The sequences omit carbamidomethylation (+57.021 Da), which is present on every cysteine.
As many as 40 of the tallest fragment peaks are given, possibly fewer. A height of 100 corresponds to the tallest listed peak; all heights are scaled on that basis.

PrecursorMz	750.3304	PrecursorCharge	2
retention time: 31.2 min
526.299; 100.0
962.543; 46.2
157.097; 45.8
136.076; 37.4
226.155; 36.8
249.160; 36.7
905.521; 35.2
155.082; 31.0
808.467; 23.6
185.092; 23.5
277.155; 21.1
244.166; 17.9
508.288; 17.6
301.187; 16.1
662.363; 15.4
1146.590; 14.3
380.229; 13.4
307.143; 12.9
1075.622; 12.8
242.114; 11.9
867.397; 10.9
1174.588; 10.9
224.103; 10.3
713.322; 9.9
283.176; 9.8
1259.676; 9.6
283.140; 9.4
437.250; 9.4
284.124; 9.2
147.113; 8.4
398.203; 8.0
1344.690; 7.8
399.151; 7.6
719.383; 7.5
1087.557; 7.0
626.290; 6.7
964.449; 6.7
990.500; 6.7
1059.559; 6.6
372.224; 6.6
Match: LYVEGENCDICK
Match probability: 0.90
Mods: only the fixed ones | Mass error: +2.0 ppm | Share of listed intensity explained: 16% | Cleavages seen: 3 of 11 | Protein match: Laminin subunit beta-1 (LAMB1, A0A9L0TN67) | Organism: Equus caballus | Order taken from the database: L1-Y2, V3-I10
Peak assignments: 147.113 y1, 307.143 y2, 277.155 b2, 249.160 a2, 136.076 immonium Y

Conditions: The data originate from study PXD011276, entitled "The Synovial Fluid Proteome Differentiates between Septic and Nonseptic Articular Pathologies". Sample: Equus caballus. The sample: material: synovial fluid; health: osteoarthritis; extract: ProteoMiner low-abundance protein enrichment, on-bead tryptic digest. Proteolysis: trypsin. Acquisition was done on Q Exactive.